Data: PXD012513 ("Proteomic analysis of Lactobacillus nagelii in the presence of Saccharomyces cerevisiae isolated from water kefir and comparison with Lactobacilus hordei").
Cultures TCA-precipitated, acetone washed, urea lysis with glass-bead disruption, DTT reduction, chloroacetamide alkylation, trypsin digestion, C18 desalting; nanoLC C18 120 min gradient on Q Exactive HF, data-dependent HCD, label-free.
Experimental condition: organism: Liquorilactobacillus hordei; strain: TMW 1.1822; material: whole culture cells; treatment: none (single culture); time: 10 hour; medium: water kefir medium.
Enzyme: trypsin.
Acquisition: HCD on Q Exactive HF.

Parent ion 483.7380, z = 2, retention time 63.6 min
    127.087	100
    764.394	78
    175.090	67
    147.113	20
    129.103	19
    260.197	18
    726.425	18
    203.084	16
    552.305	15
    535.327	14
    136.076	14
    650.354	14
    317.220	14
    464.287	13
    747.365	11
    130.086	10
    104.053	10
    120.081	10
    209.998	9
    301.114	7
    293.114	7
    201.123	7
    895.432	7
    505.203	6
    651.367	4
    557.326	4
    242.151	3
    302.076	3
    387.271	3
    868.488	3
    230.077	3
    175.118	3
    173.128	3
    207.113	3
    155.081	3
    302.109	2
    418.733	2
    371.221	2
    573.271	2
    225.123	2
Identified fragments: 147.113 y1; 260.197 y2; 317.220 y3; 464.287 y4; 535.327 y5; 650.354 y6; 764.394 y7; 895.432 y8; 203.084 b2; 129.103 y1-H2O; 130.086 y1-NH3; 747.365 y7-NH3; 175.090 a2; 230.077 internal ND; 301.114 internal NDA; 104.053 immonium M; 120.081 immonium F
Interpretation: AMNDAFGIK - 99%
Mods: none | Formula: C42H67N11O13S | Bond coverage: 8 of 8 | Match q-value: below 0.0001 | Protein match: Glyceraldehyde-3-phosphate dehydrogenase (BSQ49_03160, A0A3Q8CSH0) | Residues: 163-171 | Neutral mass: 965.461 Da | Residues whose order the peaks leave open: none